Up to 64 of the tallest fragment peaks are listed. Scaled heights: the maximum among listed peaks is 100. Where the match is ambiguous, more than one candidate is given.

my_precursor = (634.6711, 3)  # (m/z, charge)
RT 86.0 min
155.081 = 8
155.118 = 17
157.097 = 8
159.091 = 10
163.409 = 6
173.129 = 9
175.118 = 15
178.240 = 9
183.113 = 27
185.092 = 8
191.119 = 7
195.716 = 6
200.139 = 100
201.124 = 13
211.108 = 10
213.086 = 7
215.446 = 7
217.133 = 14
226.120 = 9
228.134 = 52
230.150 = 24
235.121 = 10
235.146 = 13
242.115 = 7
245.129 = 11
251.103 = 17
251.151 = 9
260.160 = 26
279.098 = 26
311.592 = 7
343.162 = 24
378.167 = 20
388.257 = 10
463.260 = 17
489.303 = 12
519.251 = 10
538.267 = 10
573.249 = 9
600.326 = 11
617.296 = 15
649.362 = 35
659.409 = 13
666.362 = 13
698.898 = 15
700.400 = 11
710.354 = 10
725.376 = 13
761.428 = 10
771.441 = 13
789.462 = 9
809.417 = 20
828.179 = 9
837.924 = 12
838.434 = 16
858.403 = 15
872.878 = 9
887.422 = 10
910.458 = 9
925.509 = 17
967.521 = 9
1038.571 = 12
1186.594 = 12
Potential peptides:
1. NLDYVATSIHEAVTKIQ, 0.99
Modified residues: none | Elemental formula: C84H136N22O28 | Monoisotopic mass: 1900.9894 Da | Precursor mass error: +1.1 ppm | Matched intensity: 41% | From protein: Aspartate aminotransferase, cytoplasmic (Got1, P05201) | Observed mass: 1900.991 Da | Residues the ladder does not order: N1-L2, A6-I9, H10-E11, A12-V13, I16-Q17
Marked peaks:
200.139	a2
211.108	b2-NH3
228.134	b2
260.160	y2
343.162	b3
378.167	DYV internal
388.257	y3
463.260	y8++
489.303	y4
649.362	y12++
659.409	y6
698.898	y13++
837.924	y15++
838.434	y15++ M+1
925.509	y8

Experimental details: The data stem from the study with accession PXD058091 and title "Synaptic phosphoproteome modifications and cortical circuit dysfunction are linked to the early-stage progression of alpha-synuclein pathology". Species: Mus musculus. Experimental condition: strain: C57; material: sensorimotor cortex homogenate; treatment: monomeric alpha-synuclein (control); time: 3 months post-injection; extract: phosphopeptide enrichment (PolyMAC). The digesting enzyme was trypsin. The peptide ions were fragmented by HCD; the mass spectrometer was Orbitrap Fusion Lumos.